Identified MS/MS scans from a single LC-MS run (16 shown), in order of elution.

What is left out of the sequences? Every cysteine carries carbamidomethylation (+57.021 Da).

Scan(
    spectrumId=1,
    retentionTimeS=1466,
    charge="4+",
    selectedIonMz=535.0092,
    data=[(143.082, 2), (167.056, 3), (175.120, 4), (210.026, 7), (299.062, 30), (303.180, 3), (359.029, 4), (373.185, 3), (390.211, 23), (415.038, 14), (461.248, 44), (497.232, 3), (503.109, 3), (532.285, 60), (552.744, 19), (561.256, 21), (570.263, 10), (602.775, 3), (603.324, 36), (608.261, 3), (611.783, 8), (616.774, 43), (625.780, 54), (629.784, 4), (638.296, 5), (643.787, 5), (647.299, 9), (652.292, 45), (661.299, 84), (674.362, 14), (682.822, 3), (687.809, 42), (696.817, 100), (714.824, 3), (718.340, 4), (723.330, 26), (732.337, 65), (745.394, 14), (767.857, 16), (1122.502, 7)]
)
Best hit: EQEGHRQEQQAAAAAAASQR (99%)
Modified residues: none; Backbone bonds with an ion: 11 of 19; Stretches of unproven order: E1-Q9
Fragment matches: {"internal-AA": 143.082, "y1": 175.120, "y2": 303.180, "y3-NH3": 373.185, "y3": 390.211, "y4": 461.248, "y5": 532.285, "b9-H2O++": 552.744, "y6": 603.324, "b10-H2O++": 616.774, "b10++": 625.780, "b11-H2O++": 652.292, "b11++": 661.299, "y7": 674.362, "b12-H2O++": 687.809, "b12++": 696.817, "b13-H2O++": 723.330, "b13++": 732.337, "y8": 745.394, "b14++": 767.857, "b9": 1122.502}

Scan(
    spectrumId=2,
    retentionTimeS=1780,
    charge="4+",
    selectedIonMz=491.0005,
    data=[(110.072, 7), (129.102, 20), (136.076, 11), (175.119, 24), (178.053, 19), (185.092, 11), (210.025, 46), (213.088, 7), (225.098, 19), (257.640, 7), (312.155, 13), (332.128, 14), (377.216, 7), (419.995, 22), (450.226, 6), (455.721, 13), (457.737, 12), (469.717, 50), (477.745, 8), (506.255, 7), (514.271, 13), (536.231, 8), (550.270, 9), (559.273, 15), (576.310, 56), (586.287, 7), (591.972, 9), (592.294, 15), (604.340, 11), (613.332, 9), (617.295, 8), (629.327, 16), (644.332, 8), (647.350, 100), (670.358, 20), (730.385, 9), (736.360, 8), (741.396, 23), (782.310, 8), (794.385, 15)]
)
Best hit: SHPDVVKAEEQAGVHTTR (90%)
Modified residues: none; Backbone bonds with an ion: 7 of 17; Stretches of unproven order: S1-H2, P3-Q11
Fragment matches: {"H immonium": 110.072, "y1": 175.119, "b2": 225.098, "y4++": 257.640, "internal-PDV": 312.155, "y3": 377.216, "b13+++": 450.226, "y4": 514.271, "y5": 613.332, "b6-H2O": 617.295, "y6": 670.358, "y7": 741.396}

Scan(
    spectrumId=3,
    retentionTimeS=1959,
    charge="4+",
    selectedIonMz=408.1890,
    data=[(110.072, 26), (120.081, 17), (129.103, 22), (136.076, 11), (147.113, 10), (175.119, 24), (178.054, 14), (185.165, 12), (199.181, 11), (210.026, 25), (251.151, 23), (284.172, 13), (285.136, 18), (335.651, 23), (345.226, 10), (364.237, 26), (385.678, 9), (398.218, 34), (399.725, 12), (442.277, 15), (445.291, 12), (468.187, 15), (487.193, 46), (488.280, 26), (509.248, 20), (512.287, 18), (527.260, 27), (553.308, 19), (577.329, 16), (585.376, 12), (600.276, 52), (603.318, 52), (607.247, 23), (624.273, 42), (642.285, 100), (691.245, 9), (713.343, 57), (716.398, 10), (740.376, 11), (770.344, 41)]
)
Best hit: LIHFSDM(ox)GADENHK (99%)
Modified residues: oxidation on M7; Backbone bonds with an ion: 7 of 13; Stretches of unproven order: L1-H3, F4-M7, G8-A9
Fragment matches: {"H immonium": 110.072, "F immonium": 120.081, "y1-H2O": 129.103, "y1": 147.113, "a2": 199.181, "y2": 284.172, "b3": 364.237, "y7++": 385.678, "y3": 398.218, "internal-HFSD": 487.193, "y4-H2O": 509.248, "y4": 527.260, "y5-H2O": 624.273, "y5": 642.285, "y7": 770.344}

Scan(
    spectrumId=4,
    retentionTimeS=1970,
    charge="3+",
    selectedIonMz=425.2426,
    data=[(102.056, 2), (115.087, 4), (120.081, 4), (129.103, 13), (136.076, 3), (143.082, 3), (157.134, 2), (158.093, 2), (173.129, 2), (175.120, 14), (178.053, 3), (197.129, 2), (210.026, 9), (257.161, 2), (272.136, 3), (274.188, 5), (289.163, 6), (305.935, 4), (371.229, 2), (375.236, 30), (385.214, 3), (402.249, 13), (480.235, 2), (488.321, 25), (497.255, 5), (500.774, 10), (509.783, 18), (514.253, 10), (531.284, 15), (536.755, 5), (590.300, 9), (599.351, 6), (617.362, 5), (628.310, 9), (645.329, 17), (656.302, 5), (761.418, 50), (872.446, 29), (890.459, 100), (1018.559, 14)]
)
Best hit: AAIKEGSELTVR (99%)
Modified residues: none; Backbone bonds with an ion: 9 of 11; Stretches of unproven order: G6-S7
Fragment matches: {"E immonium": 102.056, "a2": 115.087, "b2": 143.082, "y1-NH3": 158.093, "y1": 175.120, "y2-NH3": 257.161, "y2": 274.188, "internal-IKE": 371.229, "y3": 375.236, "y4": 488.321, "b10++": 500.774, "y9++": 509.783, "y5-H2O": 599.351, "y5": 617.362, "y7": 761.418, "y8-H2O": 872.446, "y8": 890.459, "y9": 1018.559}

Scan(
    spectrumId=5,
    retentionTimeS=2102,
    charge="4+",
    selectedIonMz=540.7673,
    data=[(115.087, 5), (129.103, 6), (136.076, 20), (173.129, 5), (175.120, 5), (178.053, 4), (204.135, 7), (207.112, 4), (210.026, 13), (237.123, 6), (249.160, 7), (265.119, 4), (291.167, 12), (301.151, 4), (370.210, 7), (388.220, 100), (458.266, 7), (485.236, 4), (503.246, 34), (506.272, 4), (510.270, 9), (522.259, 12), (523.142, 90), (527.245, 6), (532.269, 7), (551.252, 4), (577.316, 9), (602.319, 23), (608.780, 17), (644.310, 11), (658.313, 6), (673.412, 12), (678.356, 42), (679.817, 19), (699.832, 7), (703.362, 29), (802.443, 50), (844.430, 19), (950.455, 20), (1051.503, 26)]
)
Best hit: AAYTTGDKKYSGDVTVDPSGK (90%)
Modified residues: none; Backbone bonds with an ion: 7 of 20; Stretches of unproven order: A1-D13, G20-K21
Fragment matches: {"a2": 115.087, "y1-H2O": 129.103, "Y immonium": 136.076, "y2": 204.135, "internal-YT-CO": 237.123, "internal-YT": 265.119, "y3": 291.167, "internal-GDK": 301.151, "y4-H2O": 370.210, "y4": 388.220, "y5-H2O": 485.236, "y5": 503.246, "y11-H2O++": 522.259, "y6": 602.319, "b13++": 679.817, "y7": 703.362}

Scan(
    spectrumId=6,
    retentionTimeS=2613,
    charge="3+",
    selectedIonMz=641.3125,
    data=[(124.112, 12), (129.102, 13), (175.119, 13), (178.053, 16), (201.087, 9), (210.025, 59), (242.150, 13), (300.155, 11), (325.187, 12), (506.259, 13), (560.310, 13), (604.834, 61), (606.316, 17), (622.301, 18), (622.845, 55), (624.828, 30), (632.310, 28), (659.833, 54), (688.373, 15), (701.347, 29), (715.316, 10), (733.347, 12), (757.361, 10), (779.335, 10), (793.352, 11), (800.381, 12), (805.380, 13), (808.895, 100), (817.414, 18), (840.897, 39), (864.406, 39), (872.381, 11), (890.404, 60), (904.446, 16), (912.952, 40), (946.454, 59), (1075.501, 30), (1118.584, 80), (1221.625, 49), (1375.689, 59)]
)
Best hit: LQSQM(ox)AELEDRVSNSAK (90%)
Modified residues: oxidation on M5; Backbone bonds with an ion: 5 of 16; Stretches of unproven order: L1-Q2, S3-Q4, A6-E7, L8-V12, S13-K17
Fragment matches: {"y1-H2O": 129.102, "b2": 242.150, "y5": 506.259, "y12++": 659.833, "y13-CH4SO++": 701.347, "y13++": 733.347, "b14-H2O++": 800.381, "y15-CH4SO++": 808.895, "y15++": 840.897, "y10": 1118.584}

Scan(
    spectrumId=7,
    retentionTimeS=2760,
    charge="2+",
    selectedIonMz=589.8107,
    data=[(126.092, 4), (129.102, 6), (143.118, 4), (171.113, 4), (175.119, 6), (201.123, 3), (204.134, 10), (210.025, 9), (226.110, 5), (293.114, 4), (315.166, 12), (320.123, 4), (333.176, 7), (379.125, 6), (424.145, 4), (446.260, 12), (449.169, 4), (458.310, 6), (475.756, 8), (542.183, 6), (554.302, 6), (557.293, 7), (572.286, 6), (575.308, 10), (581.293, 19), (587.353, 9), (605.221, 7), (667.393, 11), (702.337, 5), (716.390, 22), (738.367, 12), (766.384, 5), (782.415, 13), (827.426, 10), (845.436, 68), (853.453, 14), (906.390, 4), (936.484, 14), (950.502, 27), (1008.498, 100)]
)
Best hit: EVPADLHIER (99%)
Modified residues: none; Backbone bonds with an ion: 6 of 9; Stretches of unproven order: E1-V2, H7-E9
Fragment matches: {"y1": 175.119, "a2": 201.123, "y8++": 475.756, "y4": 554.302, "precursor-NH3++": 581.293, "y5": 667.393, "y6": 782.415, "y7": 853.453, "y8": 950.502}

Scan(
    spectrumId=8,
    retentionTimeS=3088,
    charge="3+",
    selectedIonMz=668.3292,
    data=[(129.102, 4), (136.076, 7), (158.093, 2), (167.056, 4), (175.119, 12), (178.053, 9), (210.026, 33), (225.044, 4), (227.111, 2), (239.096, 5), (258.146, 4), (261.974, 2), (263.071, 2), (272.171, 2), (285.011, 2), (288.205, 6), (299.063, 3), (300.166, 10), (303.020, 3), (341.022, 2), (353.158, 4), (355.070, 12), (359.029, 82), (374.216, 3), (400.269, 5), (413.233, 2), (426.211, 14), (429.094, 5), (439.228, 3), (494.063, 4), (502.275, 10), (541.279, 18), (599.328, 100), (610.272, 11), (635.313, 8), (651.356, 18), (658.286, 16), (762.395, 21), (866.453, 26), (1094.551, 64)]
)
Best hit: SRPVGPSGGALDM(ox)YPGAAAGR (90%)
Modified residues: oxidation on M13; Backbone bonds with an ion: 7 of 20; Stretches of unproven order: S1-A10, L11-D12, G16-A17, A18-G20
Fragment matches: {"Y immonium": 136.076, "y1-NH3": 158.093, "y1": 175.119, "b2-NH3": 227.111, "internal-DM(ox)": 263.071, "y7++": 300.166, "y4": 374.216, "y6": 502.275, "y7": 599.328, "y8": 762.395, "b10": 866.453, "b12": 1094.551}

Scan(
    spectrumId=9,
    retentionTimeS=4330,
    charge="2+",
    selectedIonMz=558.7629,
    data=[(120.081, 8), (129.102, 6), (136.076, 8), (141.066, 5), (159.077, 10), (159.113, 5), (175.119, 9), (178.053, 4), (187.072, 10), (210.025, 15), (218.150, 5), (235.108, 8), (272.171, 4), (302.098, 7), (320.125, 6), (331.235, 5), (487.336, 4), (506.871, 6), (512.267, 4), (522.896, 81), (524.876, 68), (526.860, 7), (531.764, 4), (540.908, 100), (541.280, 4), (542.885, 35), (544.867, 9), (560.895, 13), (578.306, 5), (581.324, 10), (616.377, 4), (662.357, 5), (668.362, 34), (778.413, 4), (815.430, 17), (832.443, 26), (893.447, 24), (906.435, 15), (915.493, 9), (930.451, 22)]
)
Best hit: GEDFSSYLAK (99%)
Modified residues: none; Backbone bonds with an ion: 6 of 9; Stretches of unproven order: G1-E2, S6-Y7, A9-K10
Fragment matches: {"F immonium": 120.081, "y1-H2O": 129.102, "Y immonium": 136.076, "a2": 159.077, "b2": 187.072, "y2": 218.150, "b3": 302.098, "y3": 331.235, "y5": 581.324, "y6": 668.362, "y7": 815.430, "y8": 930.451}

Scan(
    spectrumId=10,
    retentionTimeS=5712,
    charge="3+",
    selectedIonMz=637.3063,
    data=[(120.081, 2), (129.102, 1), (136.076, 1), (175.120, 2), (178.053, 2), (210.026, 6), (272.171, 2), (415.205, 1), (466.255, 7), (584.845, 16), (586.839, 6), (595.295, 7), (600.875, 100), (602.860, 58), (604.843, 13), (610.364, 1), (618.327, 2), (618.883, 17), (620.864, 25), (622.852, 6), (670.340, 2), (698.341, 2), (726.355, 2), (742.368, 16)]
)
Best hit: LPGM(ox)PWGQDGLFEGHPR (90%)
Modified residues: oxidation on M4; Backbone bonds with an ion: 7 of 16; Stretches of unproven order: L1-M4, P5-W6, G7-L11, G14-H15
Fragment matches: {"F immonium": 120.081, "y1": 175.120, "y2": 272.171, "b4": 415.205, "y4": 466.255, "y5": 595.295, "a6": 670.340, "b6": 698.341, "y6": 742.368}

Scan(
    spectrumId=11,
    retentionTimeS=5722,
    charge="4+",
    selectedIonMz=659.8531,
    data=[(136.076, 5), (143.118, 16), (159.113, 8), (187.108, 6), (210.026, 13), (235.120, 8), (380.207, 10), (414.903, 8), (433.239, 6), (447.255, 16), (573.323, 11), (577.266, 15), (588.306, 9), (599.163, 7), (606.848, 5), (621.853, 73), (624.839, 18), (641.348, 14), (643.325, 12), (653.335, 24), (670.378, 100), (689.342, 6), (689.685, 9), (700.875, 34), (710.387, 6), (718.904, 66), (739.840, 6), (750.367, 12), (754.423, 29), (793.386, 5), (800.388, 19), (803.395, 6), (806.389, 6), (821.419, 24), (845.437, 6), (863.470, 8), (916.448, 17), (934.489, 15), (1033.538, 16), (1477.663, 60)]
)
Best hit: SVKDM(ox)PIVQDAPPPGGFPTIRIER (90%)
Modified residues: oxidation on M5; Backbone bonds with an ion: 8 of 23; Stretches of unproven order: S1-V2, K3-M5, P6-D10, F17-R24
Fragment matches: {"a2": 159.113, "b2": 187.108, "y11+++": 414.903, "y12+++": 447.255, "y10++": 573.323, "b5": 577.266, "y11++": 621.853, "y12++": 670.378, "b13-NH3++": 689.342, "y13-NH3++": 710.387, "y13++": 718.904, "y14++": 754.423, "b16++": 803.395, "b18-H2O++": 916.448}

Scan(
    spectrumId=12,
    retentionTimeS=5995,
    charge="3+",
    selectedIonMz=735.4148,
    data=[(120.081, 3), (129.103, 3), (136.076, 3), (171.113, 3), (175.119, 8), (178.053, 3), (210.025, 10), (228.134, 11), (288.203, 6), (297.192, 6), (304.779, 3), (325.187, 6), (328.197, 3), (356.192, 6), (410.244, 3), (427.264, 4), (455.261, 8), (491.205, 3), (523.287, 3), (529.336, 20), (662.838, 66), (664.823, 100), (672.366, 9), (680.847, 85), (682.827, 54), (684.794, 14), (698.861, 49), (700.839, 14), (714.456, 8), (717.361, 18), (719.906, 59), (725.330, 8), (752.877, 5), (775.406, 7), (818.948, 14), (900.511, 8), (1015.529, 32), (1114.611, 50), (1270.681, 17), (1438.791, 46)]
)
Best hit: AGVVGAIPTPAGVVDADGKPLTAK (90%)
Modified residues: none; Backbone bonds with an ion: 10 of 23; Stretches of unproven order: A1-V3, V4-A6, P8-T9, P10-A11, G12-V13, A16-D17, G18-K19, P20-K24
Fragment matches: {"y1-H2O": 129.103, "b3": 228.134, "internal-PAGV": 325.187, "a6": 427.264, "b6": 455.261, "internal-PTPAGV": 523.287, "y5": 529.336, "y7": 714.456, "y15++": 719.906, "y17++": 818.948, "y9": 900.511, "y10": 1015.529, "y11": 1114.611, "y13": 1270.681, "y15": 1438.791}

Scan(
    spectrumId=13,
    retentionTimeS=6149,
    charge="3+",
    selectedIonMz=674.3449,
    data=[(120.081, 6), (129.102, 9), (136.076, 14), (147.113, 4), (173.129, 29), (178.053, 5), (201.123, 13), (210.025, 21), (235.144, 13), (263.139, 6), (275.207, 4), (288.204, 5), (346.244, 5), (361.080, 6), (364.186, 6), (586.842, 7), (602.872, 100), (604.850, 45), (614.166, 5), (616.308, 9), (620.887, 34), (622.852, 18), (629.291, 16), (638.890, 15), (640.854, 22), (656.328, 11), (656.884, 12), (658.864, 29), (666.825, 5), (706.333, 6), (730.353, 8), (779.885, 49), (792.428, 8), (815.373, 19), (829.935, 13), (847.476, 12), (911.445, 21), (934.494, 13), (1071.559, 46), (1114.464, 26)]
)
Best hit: SIYVVDLCHSLCEVAKK (99%)
Modified residues: only the fixed ones; Backbone bonds with an ion: 11 of 16; Stretches of unproven order: S1-I2, D6-L7, L11-V14
Fragment matches: {"y1-H2O": 129.102, "Y immonium": 136.076, "y1": 147.113, "a2": 173.129, "b2": 201.123, "y2": 275.207, "y3": 346.244, "b3": 364.186, "y10++": 616.308, "y12++": 730.353, "y13++": 779.885, "y7": 847.476, "y8": 934.494, "y9": 1071.559}

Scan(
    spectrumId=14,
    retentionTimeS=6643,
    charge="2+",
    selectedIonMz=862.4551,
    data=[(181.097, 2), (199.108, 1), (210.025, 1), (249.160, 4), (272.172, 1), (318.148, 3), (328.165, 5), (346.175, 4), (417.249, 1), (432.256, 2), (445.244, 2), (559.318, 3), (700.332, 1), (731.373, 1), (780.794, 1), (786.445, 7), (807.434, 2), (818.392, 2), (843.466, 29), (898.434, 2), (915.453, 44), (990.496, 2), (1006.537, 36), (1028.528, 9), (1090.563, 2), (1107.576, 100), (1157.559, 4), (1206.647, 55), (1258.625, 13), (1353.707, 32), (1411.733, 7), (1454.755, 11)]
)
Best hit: TAPTFVTYGNLSSLPR (99%)
Modified residues: none; Backbone bonds with an ion: 9 of 15; Stretches of unproven order: T1-P3, N10-L11, S12-L14, P15-R16
Fragment matches: {"internal-PT-H2O": 181.097, "internal-PT": 199.108, "y2": 272.172, "internal-PTF-H2O": 328.165, "internal-PTF": 346.175, "internal-PTFV": 445.244, "y5": 559.318, "y7": 786.445, "y8": 843.466, "y9": 1006.537, "y10-NH3": 1090.563, "y10": 1107.576, "y11": 1206.647, "y12": 1353.707, "y13": 1454.755}
Likely also present: M(ox)GLFTELPSPSDVSAR [z=2] - b3 318.148, y4 432.256, y9 915.453, y10 1028.528, y12 1258.625

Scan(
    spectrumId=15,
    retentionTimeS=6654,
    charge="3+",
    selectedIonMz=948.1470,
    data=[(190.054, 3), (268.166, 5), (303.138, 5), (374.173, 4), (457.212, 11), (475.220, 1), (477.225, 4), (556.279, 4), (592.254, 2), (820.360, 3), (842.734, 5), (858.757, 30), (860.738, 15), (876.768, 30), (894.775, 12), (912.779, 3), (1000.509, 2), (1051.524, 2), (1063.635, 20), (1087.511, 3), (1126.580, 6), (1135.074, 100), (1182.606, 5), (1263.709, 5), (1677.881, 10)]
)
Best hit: (ac)-M(ox)LATVPATASQGLNVSRPAVLDDGSDAK (90%)
Modified residues: acetylation on the N-terminus and oxidation on M1; Backbone bonds with an ion: 10 of 27; Stretches of unproven order: P6-T8, A9-R17, P18-V20, L21-D22, G24-K28
Fragment matches: {"b1": 190.054, "internal-VPA": 268.166, "b2": 303.138, "b3": 374.173, "b4-H2O": 457.212, "b4": 475.220, "y5": 477.225, "b5-H2O": 556.279, "y6": 592.254, "y8": 820.360, "y20++": 1000.509, "y11": 1087.511, "y23-NH3++": 1126.580, "y23++": 1135.074}

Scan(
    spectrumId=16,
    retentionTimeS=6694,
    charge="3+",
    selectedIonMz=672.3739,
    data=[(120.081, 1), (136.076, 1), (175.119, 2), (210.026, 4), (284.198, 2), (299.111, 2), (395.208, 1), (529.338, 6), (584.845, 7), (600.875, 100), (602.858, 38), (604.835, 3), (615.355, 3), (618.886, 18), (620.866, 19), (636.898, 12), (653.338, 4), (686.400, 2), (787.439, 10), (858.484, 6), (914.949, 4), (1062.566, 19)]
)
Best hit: VAIVTGGNAGIGFATAQQLAR (90%)
Modified residues: none; Backbone bonds with an ion: 7 of 20; Stretches of unproven order: V1-I3, V4-I11, G12-F13, Q17-A20
Fragment matches: {"F immonium": 120.081, "y1": 175.119, "b3": 284.198, "y5": 615.355, "y6": 686.400, "y7": 787.439, "y8": 858.484, "y10": 1062.566}

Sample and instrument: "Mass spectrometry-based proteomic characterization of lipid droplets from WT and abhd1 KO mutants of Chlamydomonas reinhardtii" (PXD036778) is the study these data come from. Sample species: Chlamydomonas reinhardtii. Recorded for this sample: material: isolated lipid droplets; treatment: nitrogen starvation; genotype: abhd1-1 knockout. Peptides were produced with trypsin as the protease. Instrument | Q Exactive HF.